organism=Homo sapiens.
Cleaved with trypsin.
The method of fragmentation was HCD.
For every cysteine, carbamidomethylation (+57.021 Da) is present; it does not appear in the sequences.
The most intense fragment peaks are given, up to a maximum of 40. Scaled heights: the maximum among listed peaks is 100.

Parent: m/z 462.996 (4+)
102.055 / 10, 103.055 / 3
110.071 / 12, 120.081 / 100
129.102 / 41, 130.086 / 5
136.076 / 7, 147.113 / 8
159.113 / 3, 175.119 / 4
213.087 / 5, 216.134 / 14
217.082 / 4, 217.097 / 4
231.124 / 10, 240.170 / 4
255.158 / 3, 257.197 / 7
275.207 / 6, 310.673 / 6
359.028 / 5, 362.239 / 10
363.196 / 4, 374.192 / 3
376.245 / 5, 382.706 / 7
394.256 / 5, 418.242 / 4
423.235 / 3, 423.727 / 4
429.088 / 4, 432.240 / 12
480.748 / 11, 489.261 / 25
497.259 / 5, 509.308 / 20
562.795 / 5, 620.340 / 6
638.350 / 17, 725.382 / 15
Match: KKHPDASVNFSEFSKK (prob. 99%)
Monoisotopic mass: 1847.9530 Da; Share of listed intensity explained: 89%; Bond coverage: 11 of 15; From protein: High mobility group protein B1 (HMGB1, P09429); Location: 29-44; Measured neutral mass: 1847.955 Da; Residues the ladder does not order: P4-S7
Annotation:
120.081: F immonium
129.102: b2++
489.261: b9++
509.308: y4
638.350: y5
725.382: y6
216.134: internal SK
110.071: H immonium
432.240: b8++
480.748: b9-NH3++
362.239: y3
102.055: E immonium
147.113: y1
257.197: b2
382.706: b7++
275.207: y2
310.673: y5-H2O++
620.340: y5-H2O
394.256: b3
130.086: y1-NH3
376.245: b3-H2O
562.795: b10++
213.087: internal PD
423.727: b8-NH3++
217.082: internal SE
363.196: y6++
240.170: b2-NH3
255.158: y4++
374.192: b7-NH3++
423.235: b8-H2O++